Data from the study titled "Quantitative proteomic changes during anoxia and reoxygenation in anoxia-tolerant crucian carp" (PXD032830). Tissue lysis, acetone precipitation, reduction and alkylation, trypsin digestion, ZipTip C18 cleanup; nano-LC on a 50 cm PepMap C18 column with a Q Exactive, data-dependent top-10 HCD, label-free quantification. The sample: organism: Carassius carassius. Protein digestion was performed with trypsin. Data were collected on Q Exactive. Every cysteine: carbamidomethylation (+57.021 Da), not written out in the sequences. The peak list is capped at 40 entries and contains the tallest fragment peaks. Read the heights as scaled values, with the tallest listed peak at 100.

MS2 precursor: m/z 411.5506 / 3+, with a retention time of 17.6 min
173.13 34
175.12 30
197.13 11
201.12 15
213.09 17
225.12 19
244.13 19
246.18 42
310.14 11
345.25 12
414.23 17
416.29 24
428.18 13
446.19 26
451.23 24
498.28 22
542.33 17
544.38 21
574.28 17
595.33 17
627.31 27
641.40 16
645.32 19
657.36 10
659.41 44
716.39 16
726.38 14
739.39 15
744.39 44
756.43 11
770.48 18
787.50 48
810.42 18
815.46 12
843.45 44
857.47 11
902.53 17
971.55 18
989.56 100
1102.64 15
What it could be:
  PPDIAGSPSHVR: highly likely
Observed mass: 1231.630 Da
Ion assignments: 175.12 y1; 498.28 y4; 595.33 y5; 739.39 y7; 810.42 y8; 310.14 b3